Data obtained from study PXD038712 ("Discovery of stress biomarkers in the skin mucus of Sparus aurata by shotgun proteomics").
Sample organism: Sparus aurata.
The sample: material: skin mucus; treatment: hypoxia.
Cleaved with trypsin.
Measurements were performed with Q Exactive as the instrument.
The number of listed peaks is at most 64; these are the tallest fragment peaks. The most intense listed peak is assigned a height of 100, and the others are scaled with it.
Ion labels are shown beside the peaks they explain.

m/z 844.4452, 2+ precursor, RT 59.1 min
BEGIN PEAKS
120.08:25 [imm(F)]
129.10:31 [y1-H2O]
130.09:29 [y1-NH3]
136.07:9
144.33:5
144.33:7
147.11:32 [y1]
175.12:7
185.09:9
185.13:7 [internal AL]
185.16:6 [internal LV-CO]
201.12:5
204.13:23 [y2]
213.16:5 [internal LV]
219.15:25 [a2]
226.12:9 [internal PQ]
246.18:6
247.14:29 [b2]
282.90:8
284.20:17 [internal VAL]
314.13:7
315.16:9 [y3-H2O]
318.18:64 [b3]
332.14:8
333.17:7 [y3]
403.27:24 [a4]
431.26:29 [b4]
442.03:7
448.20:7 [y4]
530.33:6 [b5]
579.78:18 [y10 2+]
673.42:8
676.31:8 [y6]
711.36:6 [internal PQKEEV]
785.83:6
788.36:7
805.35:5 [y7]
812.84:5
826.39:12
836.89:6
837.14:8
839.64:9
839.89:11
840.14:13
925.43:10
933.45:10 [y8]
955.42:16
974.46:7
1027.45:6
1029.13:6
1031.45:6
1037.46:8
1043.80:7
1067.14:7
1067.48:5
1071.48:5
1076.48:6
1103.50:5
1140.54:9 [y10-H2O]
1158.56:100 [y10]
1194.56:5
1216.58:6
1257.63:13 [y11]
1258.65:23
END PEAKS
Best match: FVALVPQKEEVDEGK
Probability correct: 0.99
Alternatives: none in contention
PTMs: none
Chemical formula: C76H122N18O25
Calculated monoisotopic mass: 1686.8829 Da
Matched intensity: 66%
Stretches of unproven order: F1-V2, P6-Q7, E10-V11